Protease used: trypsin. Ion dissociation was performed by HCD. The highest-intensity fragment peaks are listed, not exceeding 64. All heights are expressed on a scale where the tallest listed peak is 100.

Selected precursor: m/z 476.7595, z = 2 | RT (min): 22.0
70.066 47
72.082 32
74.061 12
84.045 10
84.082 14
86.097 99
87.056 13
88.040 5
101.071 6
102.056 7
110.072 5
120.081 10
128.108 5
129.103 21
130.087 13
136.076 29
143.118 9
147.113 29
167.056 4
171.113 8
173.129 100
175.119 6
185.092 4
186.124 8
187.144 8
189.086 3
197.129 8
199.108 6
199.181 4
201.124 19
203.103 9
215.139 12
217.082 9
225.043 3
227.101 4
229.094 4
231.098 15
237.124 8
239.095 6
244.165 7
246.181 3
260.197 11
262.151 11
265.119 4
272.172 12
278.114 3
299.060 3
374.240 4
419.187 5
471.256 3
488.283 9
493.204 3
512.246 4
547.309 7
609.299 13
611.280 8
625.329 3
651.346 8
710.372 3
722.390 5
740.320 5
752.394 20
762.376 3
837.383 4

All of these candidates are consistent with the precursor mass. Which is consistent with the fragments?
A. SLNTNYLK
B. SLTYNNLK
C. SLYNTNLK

SLTYNNLK, listed as B. Matches (b and y ions) = 4 for A, 7 for B and 5 for C.

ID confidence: almost certain, 99%
Matched peaks: y1 +K at 147.113, y2 +L at 260.197, y3 +N at 374.240, y4 +N at 488.283, y5 +Y at 651.346, y6 +T at 752.394, b2 +SL at 201.124, y1-H2O at 129.103, y1-NH3 at 130.087, y4-NH3 at 471.256, a2 at 173.129, int(LT-CO) at 187.144, int(LT-H2O) at 197.129, int(LT) at 215.139, int(NN) at 229.094, int(TY-CO) at 237.124, int(TY) at 265.119, int(YN) at 278.114, int(TYNN) at 493.204, imm. T at 74.061, imm. K-NH3 at 84.082, imm. L/I at 86.097, imm. N at 87.056, imm. Y at 136.076